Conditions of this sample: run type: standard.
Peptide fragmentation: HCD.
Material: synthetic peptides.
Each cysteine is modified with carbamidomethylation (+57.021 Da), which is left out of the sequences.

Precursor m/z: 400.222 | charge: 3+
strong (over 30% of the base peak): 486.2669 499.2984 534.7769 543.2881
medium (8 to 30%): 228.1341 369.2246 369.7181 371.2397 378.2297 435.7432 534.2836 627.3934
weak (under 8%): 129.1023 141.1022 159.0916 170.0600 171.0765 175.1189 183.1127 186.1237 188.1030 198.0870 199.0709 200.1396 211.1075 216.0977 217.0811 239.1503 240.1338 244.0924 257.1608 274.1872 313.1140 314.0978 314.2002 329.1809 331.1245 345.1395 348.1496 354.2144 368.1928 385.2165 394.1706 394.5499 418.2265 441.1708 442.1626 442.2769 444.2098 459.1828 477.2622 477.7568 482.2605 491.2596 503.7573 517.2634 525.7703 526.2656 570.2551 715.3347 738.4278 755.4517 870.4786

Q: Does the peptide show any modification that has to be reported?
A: No modification to report.

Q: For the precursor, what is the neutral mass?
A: Evaluating 3 × (m/z − 1.00728) gives 1197.644 Da.

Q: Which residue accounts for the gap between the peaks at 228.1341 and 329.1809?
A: The distance between the peaks is 101.0468, which fits the residue mass of threonine (T), 101.0477.

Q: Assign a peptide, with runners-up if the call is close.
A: INTDQKGAPVR, 0.99

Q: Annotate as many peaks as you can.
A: 175.1189 is y1, 186.1237 is y3 2+, 188.1030 is internal NT-CO, 198.0870 is internal NT-H2O, 199.0709 is internal TD-H2O, 200.1396 is a2, 211.1075 is b2-NH3, 216.0977 is internal NT, 217.0811 is internal TD, 228.1341 is b2, 244.0924 is internal DQ, 257.1608 is y2-NH3, 274.1872 is y2, 313.1140 is internal NTD-H2O, 314.2002 is y6 2+, 329.1809 is b3, 331.1245 is internal NTD, 345.1395 is internal TDQ, 354.2144 is y3-NH3, 369.7181 is y7-NH3 2+, 371.2397 is y3, 378.2297 is y7 2+, 385.2165 is internal QKGA, 394.5499 is precursor-NH3 3+, 435.7432 is y8 2+, 442.2769 is y4, 444.2098 is b4, 459.1828 is internal NTDQ, 477.2622 is y9-H2O 2+, 477.7568 is y9-NH3 2+, 486.2669 is y9 2+, 499.2984 is y5, 534.2836 is y10-H2O 2+, 534.7769 is y10-NH3 2+, 543.2881 is y10 2+, 627.3934 is y6, 738.4278 is y7-NH3, 755.4517 is y7, 870.4786 is y8

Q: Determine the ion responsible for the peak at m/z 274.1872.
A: m/z 274.1872 represents y2, namely the last 2 residues (VR), charge 1+.

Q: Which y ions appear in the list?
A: y1, y2, y3, y4, y5, y6, y7, y8, y9 and y10.